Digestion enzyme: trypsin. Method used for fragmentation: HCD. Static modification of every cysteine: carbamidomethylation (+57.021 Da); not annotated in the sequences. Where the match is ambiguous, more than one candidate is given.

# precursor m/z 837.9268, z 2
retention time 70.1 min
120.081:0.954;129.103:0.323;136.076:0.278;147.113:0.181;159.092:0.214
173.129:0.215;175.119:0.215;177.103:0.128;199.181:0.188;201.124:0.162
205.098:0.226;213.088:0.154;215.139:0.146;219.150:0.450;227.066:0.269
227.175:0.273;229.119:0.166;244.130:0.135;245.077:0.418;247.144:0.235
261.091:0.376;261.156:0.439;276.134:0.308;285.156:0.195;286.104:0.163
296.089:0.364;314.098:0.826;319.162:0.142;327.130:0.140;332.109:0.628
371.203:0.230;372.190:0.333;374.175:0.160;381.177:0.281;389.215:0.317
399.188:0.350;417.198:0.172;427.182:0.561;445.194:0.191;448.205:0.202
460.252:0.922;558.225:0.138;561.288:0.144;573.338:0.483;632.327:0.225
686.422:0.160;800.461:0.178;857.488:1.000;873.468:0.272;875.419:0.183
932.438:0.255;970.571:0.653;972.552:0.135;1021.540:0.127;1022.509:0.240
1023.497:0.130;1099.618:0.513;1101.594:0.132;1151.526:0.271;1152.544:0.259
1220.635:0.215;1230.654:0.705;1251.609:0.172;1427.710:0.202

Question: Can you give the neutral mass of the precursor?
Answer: The value is 1673.839 Da, the product of (m/z − 1.00728) and 2.

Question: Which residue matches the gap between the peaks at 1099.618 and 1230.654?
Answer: They sit 131.036 apart, and that matches methionine (M) (residue mass 131.040).

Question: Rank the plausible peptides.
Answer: {"EDSIMELGNILAQNK": 0.99}

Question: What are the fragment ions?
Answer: 129.103 (y1-H2O), 147.113 (y1), 173.129 (internal SI-CO), 199.181 (internal IL-CO), 201.124 (internal SI), 227.066 (b2-H2O), 227.175 (internal IL), 244.130 (y2-NH3), 245.077 (b2), 261.091 (internal ME), 261.156 (y2), 285.156 (internal LGN), 314.098 (b3-H2O), 332.109 (b3), 371.203 (y3-H2O), 372.190 (y3-NH3), 374.175 (internal IME), 389.215 (y3), 417.198 (a4), 427.182 (b4-H2O), 445.194 (b4), 460.252 (y4), 558.225 (b5-H2O), 573.338 (y5), 686.422 (y6), 800.461 (y7), 857.488 (y8), 970.571 (y9), 1099.618 (y10), 1230.654 (y11)

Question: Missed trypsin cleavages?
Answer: No missed sites.

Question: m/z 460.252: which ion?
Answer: Ion: y4. m/z: 460.252. Corresponds to the last 4 residues (AQNK), charge 1+.

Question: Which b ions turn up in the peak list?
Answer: b2, b3 and b4.